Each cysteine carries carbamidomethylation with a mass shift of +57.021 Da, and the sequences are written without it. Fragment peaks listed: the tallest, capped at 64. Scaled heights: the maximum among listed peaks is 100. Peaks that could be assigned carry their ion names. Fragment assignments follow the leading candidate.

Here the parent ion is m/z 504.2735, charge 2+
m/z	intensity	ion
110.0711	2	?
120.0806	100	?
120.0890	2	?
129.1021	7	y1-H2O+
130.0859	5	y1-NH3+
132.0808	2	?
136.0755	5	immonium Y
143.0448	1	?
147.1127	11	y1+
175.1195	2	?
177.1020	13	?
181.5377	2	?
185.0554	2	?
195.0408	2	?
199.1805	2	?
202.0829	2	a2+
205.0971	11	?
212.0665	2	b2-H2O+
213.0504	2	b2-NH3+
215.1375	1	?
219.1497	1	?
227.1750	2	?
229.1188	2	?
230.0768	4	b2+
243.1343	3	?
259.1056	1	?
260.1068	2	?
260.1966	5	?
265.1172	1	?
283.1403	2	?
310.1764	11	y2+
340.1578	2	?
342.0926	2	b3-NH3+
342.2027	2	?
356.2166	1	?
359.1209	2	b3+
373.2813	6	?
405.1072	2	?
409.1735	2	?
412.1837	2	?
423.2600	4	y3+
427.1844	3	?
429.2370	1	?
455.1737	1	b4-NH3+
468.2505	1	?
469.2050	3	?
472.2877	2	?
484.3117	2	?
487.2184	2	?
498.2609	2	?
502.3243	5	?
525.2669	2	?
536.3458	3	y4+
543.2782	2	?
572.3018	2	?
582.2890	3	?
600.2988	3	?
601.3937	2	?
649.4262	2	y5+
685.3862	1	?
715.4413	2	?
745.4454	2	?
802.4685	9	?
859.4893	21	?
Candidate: DNELLIYK
Reliability: 99%
Not ruled out: none close
Modifications: none
Formula: C46H74N10O15
Calculated monoisotopic mass: 1006.5335 Da
Mass error: -1.1 ppm
Intensity explained: 20%
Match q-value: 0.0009
Source protein: Serum amyloid P-component (Apcs, P12246)
Protein's organism: Mus musculus
Precursor neutral mass: 1006.532 Da
Probably co-isolated: FGGGSVELLK (2+), giving b2+ 205.0971, y2+ 260.1966, y3+ 373.2813, y4+ 502.3243, y5+ 601.3937, y7+ 745.4454, y8+ 802.4685, y9+ 859.4893

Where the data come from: Species: Mus musculus. The study asks how loss of the microfibril protein MFAP-2 affects the extracellular matrix in fibrotic mouse liver. Livers from Mfap2 knockout mice and wild-type littermates, both given carbon tetrachloride (CCl4) for 8 weeks, were decellularized, and the insoluble matrisome of the scaffolds was compared by label-free proteomics. Experimental condition: material: liver extracellular matrix scaffold; genotype: wild type (Mfap2+/+ littermate); treatment: carbon tetrachloride (CCl4) injection; time: 8 weeks of CCl4; extract: decellularized insoluble matrix, in-solution digest. Digestion of the proteins employed trypsin. Instrument and fragmentation method: LTQ Orbitrap Elite, HCD.